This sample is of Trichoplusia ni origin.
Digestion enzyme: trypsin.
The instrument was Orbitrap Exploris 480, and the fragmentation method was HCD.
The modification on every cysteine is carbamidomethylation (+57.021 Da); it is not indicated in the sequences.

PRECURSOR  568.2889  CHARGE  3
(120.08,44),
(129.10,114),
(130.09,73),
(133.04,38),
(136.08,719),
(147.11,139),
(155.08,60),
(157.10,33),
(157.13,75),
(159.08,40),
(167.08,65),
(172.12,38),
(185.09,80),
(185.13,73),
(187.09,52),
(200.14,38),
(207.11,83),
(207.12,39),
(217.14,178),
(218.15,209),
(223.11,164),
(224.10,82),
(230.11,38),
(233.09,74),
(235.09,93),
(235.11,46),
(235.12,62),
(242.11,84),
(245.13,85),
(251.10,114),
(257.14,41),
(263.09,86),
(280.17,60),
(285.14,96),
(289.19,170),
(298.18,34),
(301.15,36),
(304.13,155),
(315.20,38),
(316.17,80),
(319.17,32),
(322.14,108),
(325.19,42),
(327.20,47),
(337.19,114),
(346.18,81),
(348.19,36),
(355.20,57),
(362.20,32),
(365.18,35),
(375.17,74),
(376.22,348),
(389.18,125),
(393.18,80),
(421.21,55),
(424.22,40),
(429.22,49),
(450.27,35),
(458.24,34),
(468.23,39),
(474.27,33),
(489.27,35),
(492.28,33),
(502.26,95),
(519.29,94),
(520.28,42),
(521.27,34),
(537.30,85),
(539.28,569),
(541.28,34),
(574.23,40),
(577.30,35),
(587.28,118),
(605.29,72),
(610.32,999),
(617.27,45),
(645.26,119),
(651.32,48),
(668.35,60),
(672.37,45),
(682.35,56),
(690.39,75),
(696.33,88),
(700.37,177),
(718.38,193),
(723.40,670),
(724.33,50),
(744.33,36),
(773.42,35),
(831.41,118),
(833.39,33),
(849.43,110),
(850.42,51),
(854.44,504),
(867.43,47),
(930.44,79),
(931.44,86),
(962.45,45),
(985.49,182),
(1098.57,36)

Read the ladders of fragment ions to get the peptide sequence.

Precursor m/z = 568.2889, charge = 3+, neutral mass = 1701.845 Da.

y series, reading in from the C-terminus, initial value water plus a proton (19.018):
y1 147.11: +128.09 = K
y2 218.15: +71.04 = A
y3 289.19: +71.04 = A
y4 376.22: +87.03 = S
y5 539.28: +163.06 = Y
y6 610.32: +71.04 = A
y7 723.40: +113.08 = L/I
y8 854.44: +131.04 = M
y9 985.49: +131.05 = M
y10 1098.57: +113.08 = L/I
From the last y ion to the intact peptide (MH+): 604.28 = a gap of unknown composition

Beginning at a proton (1.007), read the b ions from the N-terminus:
b2 251.10: +250.09 = a mass that would fit S + Y
b4 421.21: +170.11 = a mass that would fit A + V, or G + L/I
b6 605.29: +184.08 = a mass that would fit P + S
b7 718.38: +113.09 = L/I

Combined: <250.09><170.11><184.08>LMMLAYSAAK. These steps give only the mass of each gap. Each L may be isoleucine.

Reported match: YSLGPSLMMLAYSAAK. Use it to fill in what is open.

YS accounts for the 250.09 gap (calc. 250.095).
LG accounts for the 170.11 gap (calc. 170.106).
PS accounts for the 184.08 gap (calc. 184.085).
Calculated mass 1701.847 Da; observed 1701.845 Da.

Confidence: 0.99
Annotated peaks: y1-H2O = 129.10, y1-NH3 = 130.09, imm Y = 136.08, y1 = 147.11, int(GP) = 155.08, int(PS-CO) = 157.10, int(LA-CO) = 157.13, int(SA) = 159.08, int(PS-H2O) = 167.08, int(PS) = 185.09, int(LA) = 185.13, y2-H2O = 200.14, int(AY-CO) = 207.11, int(LM-CO) = 217.14, y2 = 218.15, a2 = 223.11, int(GPS-H2O) = 224.10, int(SAA) = 230.11, b2-H2O = 233.09, int(MM-CO) = 235.09, int(AY) = 235.11, int(GPS) = 242.11, int(LM) = 245.13, b2 = 251.10, int(MM) = 263.09, int(PSL-H2O) = 280.17, y3 = 289.19, int(PSL) = 298.18, int(AYS-H2O) = 304.13, int(MLA) = 316.17, int(AYS) = 322.14, b3-H2O = 346.18, int(LAY) = 348.19, int(SLGP) = 355.20, y7(2+) = 362.20, y4 = 376.22, int(AYSA) = 393.18, b4 = 421.21, int(PSLM) = 429.22, y5-H2O = 521.27, y5 = 539.28, a6 = 577.30, b6-H2O = 587.28, b6 = 605.29, y6 = 610.32, a7 = 690.39, b7-H2O = 700.37, b7 = 718.38, y7 = 723.40, b8-H2O = 831.41, y8 = 854.44, b9-H2O = 962.45, y9 = 985.49, y10 = 1098.57